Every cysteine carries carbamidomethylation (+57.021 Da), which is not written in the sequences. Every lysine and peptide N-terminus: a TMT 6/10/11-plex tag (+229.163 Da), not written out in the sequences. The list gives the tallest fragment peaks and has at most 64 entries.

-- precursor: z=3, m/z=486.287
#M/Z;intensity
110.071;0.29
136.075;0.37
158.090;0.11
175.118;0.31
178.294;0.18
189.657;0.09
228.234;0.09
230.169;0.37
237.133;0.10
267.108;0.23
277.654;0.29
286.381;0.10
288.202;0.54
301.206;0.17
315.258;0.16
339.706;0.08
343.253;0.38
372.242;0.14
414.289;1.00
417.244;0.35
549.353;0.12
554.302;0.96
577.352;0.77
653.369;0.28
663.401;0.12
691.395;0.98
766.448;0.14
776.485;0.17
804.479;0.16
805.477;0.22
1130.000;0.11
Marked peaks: 175.12 [y1 +R]; 288.20 [y2 +L]; 417.24 [y3 +E]; 554.30 [y4 +H]; 277.65 [y4 2+]; 653.37 [y5 +V]; 766.45 [y6 +L]; 343.25 [b1 +I]; 414.29 [b2 +A]; 577.35 [b3 +Y]; 691.40 [b4 +N]; 804.48 [b5 +L]; 158.09 [y1-NH3]; 315.26 [a1]; 549.35 [a3]; 663.40 [a4]; 776.49 [a5]; 237.13 [internal-VH]; 267.11 [internal-HE]; 110.07 [immonium H]; 136.08 [immonium Y]; 230.17 [intact tag]
Match: IAYNLVHELR
Confidence: confident
Also possible: none
Modifications: only the fixed ones
Molecular formula: C64[13C]4H110N17[15N]O17
Monoisotopic mass: 1455.8401 Da
Backbone bonds with an ion: 9 of 9
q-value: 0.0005
Species: Mus musculus
Neutral mass: 1455.839 Da
Order not shown by the fragments: none

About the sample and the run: Species listed for the study: Homo sapiens and Mus musculus. The sample: method: TMT isobaric labelling, high pH reversed-phase fractionation, nanoLC-MS/MS DDA; fraction: fraction 3. The digesting enzyme was trypsin. MS2 fragmentation method: HCD.